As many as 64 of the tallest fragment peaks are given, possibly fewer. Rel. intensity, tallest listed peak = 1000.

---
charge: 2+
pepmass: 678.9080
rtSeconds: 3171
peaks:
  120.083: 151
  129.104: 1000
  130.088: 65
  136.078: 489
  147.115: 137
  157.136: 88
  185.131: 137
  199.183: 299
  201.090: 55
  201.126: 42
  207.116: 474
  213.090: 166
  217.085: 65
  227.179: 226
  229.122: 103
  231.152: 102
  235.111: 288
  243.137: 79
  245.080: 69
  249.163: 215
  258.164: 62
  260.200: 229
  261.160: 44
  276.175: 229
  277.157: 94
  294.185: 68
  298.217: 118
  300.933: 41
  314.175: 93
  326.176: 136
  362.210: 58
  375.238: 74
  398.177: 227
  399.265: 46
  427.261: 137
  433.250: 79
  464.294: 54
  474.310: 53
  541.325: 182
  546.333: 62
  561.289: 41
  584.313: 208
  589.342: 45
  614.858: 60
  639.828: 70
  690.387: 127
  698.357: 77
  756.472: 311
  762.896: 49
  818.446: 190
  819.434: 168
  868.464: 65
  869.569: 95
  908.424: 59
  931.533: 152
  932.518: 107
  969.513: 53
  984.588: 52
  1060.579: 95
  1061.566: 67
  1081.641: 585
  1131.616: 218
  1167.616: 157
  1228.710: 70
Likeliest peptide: KFPDLPIIATGGK - 0.99
Calculated monoisotopic mass: 1355.7813 Da | Backbone bonds with an ion: 9 of 12 | Protein: Hydrolase (BTBSAS_300013, A0A1D2KFI1) | Organism: Brochothrix thermosphacta | Stretches of unproven order: D4-L5, P6-I7
What each peak is: 129.104 = y1-H2O | 1081.641 = y11 | 756.472 = y8 | 276.175 = b2 | 584.313 = b5-NH3 | 541.325 = y11++ | 120.083 = immonium F | 147.115 = y1 | 326.176 = int(PDL) | 433.250 = y5 | 1228.710 = y12 | 130.088 = y1-NH3 | 258.164 = b2-H2O | 546.333 = y6 | 614.858 = y12++ | 362.210 = y4 | 984.588 = y10 | 399.265 = int(IIAT) | 261.160 = y3
Looks chimeric with: AILELGGVADVSSK (2+, m/z 679.89): 185.131 = b2 | 298.217 = b3 | 427.261 = b4 | 819.434 = y9 | 932.518 = y10 | 1061.566 = y11

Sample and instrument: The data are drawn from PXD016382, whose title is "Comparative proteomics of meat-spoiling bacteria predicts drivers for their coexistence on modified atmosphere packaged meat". Conditions of this sample: material: bacterial cells; medium: meat simulation medium; time: exponential growth phase. Digestion was done with trypsin. These are HCD spectra acquired on Q Exactive HF-X.